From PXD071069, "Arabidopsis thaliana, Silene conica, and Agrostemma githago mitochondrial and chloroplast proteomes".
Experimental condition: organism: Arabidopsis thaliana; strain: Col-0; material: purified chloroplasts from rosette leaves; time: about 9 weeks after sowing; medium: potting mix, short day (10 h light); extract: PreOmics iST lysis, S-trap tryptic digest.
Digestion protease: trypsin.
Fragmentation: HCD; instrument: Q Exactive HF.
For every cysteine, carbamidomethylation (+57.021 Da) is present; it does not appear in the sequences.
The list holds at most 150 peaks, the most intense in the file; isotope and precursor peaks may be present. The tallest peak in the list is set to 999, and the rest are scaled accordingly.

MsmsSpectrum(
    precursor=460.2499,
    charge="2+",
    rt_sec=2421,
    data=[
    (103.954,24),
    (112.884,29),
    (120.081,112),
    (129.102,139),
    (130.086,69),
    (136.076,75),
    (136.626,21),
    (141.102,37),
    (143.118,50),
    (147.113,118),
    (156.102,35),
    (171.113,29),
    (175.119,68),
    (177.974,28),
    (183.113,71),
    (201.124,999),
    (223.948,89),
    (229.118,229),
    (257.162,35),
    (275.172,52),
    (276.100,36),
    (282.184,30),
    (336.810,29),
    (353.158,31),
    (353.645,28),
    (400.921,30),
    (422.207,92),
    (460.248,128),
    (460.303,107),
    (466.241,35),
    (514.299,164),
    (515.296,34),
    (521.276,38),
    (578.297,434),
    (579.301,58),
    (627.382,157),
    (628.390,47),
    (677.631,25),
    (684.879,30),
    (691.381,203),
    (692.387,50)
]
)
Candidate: DLLGVM[Oxidation]QK
Estimated confidence: confident
Alternative assignments: none found
PTMs: oxidation on M6
Chemical formula: C39H70N10O13S
Matched intensity: 76%
Stretches of unproven order: D1-L2
Ion assignments:
a2: 201.124
y5: 578.297
b2: 229.118
y6: 691.381
y5-CH4SO: 514.299
y6-CH4SO: 627.382
y1-H2O: 129.102
parent^2+: 460.248
y1: 147.113
y3: 422.207
y1-NH3: 130.086
y5 isotope: 579.301
y2: 275.172
y6 isotope: 692.387
int(LG-CO): 143.118
y6-CH4SO isotope: 628.390
y4: 521.276
int(M[Oxidation]Q): 276.100
y2-H2O: 257.162
int(LG): 171.113